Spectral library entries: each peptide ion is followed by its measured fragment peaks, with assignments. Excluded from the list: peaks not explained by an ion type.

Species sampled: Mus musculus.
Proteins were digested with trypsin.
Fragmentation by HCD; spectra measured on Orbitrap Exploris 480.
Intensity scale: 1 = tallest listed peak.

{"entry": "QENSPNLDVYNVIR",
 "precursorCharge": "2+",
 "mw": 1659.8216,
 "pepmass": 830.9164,
 "ms2": [[1202.653,1.000,"y10"],[878.472,0.521,"y7"],[763.446,0.399,"y6"],[175.119,0.330,"y1"],[664.379,0.328,"y5"],[821.912,0.274,"p-H2O(2+)"],[1403.732,0.267,"y12"],[991.552,0.254,"y8"],[212.103,0.246,"int. PN"],[1105.600,0.233,"y9"],[1289.687,0.213,"y11"],[258.106,0.186,"b2"],[240.098,0.169,"b2-H2O"],[288.202,0.163,"y2"],[241.080,0.159,"b2-NH3"],[355.120,0.141,"b3-NH3"],[136.076,0.141,"immonium Y"],[230.116,0.140,"a2"],[442.156,0.138,"b4-NH3"],[354.137,0.124,"b3-H2O"],[440.211,0.118,"int. PNLD"],[158.093,0.117,"y1-NH3"],[441.168,0.113,"b4-H2O"],[213.160,0.101,"int. VI"],[601.835,0.093,"y10(2+)"],[244.091,0.089,"int. EN"],[501.310,0.087,"y4"]]}
P(correct): 0.99

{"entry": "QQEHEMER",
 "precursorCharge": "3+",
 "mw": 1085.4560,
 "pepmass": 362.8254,
 "ms2": [[110.071,1.000,"immonium H"],[564.245,0.687,"y4"],[175.119,0.660,"y1"],[435.202,0.563,"y3"],[239.114,0.457,"b2-H2O"],[471.192,0.381,"y7-NH3(2+)"],[351.155,0.357,"y5(2+)"],[249.098,0.221,"int. EH-H2O"],[304.161,0.206,"y2"],[406.673,0.182,"y6-H2O(2+)"],[368.157,0.137,"b3-H2O"],[240.099,0.131,"b2-NH3"],[267.111,0.129,"int. EH"],[253.111,0.115,"b4-H2O(2+)"],[701.305,0.110,"y5"],[356.824,0.096,"p-H2O(3+)"],[158.093,0.092,"y1-NH3"],[470.699,0.073,"y7-H2O(2+)"],[286.153,0.069,"y2-H2O"],[287.136,0.067,"y2-NH3"]]}
P(correct): 0.99

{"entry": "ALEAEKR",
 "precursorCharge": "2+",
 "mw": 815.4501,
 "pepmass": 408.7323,
 "ms2": [[632.335,1.000,"y5"],[157.133,0.858,"a2"],[175.119,0.762,"y1"],[503.293,0.415,"y4"],[303.213,0.295,"y2"],[185.128,0.264,"b2"],[307.667,0.189,"y5-H2O(2+)"],[373.215,0.187,"y6(2+)"],[614.325,0.176,"y5-H2O"],[432.259,0.097,"y3"],[745.419,0.095,"y6"]]}
P(correct): 0.99